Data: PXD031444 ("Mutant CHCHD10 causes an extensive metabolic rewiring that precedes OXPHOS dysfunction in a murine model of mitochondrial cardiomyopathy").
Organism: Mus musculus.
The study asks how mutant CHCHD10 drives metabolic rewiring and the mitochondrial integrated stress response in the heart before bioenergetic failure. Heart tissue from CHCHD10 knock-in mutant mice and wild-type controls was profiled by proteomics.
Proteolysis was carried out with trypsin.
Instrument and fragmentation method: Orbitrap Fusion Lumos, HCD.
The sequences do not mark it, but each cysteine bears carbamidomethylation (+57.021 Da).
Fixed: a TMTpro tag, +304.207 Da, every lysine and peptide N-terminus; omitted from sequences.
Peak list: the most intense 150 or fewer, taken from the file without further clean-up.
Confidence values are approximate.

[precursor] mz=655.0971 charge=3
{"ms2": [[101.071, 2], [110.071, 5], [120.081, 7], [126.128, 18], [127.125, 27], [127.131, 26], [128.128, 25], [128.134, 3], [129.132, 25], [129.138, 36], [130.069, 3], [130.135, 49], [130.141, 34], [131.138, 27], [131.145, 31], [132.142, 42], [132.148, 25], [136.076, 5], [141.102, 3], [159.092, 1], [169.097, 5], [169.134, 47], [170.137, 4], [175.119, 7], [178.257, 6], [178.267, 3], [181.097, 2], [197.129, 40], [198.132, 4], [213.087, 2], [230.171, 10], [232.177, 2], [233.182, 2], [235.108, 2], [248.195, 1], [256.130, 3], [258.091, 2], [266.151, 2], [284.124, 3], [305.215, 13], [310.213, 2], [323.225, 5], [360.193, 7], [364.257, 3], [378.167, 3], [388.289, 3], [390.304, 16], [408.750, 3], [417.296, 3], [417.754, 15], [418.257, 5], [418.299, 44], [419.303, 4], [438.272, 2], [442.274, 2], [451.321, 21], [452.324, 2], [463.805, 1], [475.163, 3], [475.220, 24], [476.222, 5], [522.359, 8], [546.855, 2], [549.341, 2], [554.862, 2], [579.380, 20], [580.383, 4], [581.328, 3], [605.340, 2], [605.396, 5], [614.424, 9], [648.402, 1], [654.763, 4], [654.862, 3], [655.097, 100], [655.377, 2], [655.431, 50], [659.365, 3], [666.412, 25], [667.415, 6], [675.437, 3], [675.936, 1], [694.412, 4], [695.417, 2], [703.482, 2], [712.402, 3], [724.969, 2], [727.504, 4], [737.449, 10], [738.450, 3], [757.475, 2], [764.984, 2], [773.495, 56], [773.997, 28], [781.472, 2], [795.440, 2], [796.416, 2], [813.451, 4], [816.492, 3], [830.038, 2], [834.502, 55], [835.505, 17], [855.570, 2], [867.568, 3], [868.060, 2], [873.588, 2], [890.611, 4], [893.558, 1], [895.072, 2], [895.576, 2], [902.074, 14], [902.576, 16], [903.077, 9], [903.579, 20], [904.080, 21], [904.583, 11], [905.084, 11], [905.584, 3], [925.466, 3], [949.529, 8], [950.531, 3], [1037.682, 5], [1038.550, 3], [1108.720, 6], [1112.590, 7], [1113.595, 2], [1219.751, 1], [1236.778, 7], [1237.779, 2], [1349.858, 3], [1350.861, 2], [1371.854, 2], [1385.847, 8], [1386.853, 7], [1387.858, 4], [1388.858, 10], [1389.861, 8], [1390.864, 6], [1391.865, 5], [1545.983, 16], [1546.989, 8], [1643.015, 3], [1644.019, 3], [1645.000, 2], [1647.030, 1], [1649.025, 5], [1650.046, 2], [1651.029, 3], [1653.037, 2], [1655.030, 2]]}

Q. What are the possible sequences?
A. IPVIQAFGILKR, confident

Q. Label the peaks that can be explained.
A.
immonium Q 101.071
immonium F 120.081
reporter ion 126.128
reporter ion 127.125
reporter ion 127.131
reporter ion 128.128
reporter ion 128.134
reporter ion 129.132
reporter ion 129.138
reporter ion 130.135
reporter ion 130.141
reporter ion 131.138
reporter ion 131.145
reporter ion 132.142
reporter ion 132.148
y1 175.119
intact tag 305.215
int PVI 310.213
a1 390.304
y4++ 417.296
b1 418.299
b1 M+1 419.303
int PVIQ 438.272
y7++ 554.862
b3 614.424
prec+++ 655.097
prec+++ M+1 655.431
y9++ 675.437
y9++ M+1 675.936
y3-NH3 703.482
y10++ 724.969
b4 727.504
y11-NH3++ 764.984
y11++ 773.495
y11++ M+1 773.997
b5 855.570
y5-NH3 873.588
y5 890.611
y6 1037.682
y7 1108.720
y8-NH3 1219.751
y8 1236.778
y8 M+1 1237.779
y9 1349.858
y9 M+1 1350.861
y11 1545.983
y11 M+1 1546.989

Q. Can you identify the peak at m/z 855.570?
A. Peak at m/z 855.570, assigned b5: the first 5 residues (IPVIQ), charge 1+.